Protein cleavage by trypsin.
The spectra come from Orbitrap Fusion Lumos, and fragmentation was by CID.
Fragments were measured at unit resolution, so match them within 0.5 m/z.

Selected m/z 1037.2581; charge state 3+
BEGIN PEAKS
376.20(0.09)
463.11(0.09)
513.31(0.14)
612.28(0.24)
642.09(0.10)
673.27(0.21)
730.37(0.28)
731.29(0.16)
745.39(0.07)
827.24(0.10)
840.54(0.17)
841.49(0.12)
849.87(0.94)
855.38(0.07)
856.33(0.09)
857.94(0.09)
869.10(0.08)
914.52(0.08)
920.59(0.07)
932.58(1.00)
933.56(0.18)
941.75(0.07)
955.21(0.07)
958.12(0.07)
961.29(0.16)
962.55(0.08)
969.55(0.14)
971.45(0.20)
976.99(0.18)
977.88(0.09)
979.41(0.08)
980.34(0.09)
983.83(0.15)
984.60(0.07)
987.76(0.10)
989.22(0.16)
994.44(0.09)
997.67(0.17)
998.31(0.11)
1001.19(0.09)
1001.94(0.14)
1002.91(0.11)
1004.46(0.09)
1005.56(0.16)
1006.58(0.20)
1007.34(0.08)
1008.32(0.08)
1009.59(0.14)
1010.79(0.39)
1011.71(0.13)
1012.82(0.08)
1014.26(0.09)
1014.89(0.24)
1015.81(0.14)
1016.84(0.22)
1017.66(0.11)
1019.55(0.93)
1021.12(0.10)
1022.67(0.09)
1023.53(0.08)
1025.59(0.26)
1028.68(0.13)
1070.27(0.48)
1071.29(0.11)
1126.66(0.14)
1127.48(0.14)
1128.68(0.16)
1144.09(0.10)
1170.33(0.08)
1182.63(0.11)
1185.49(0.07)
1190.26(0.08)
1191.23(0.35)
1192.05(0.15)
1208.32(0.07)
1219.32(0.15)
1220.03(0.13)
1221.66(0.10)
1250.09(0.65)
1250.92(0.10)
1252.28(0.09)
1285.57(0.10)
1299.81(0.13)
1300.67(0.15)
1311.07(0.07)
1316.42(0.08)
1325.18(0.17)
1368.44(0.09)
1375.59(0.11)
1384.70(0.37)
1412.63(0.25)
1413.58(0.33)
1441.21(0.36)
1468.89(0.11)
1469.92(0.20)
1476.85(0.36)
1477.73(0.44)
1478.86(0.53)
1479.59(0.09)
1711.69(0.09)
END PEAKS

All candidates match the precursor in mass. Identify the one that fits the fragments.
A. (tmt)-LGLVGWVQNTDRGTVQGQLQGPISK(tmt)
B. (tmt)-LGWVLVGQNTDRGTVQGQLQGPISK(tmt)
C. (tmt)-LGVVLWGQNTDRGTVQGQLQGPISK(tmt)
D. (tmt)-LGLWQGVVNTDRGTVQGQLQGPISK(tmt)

Select A ((tmt)-LGLVGWVQNTDRGTVQGQLQGPISK(tmt)). Matching b and y ions: 20 for A, 15 for B, 15 for C and 18 for D.

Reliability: confident
Peak annotations:
- y1, 376.20
- y2, 463.11
- y4, 673.27
- y5, 730.37
- y7, 971.45
- y14^2+, 849.87
- y17^2+, 1014.89
- y21^2+, 1250.09
- b3, 513.31
- b4, 612.28
- b6, 855.38
- b11, 1412.63
- b18^2+, 1070.27
- b19^2+, 1126.66
- b21^2+, 1219.32
- y24^2+ or a11, 1384.70
- y5 isotope, 731.29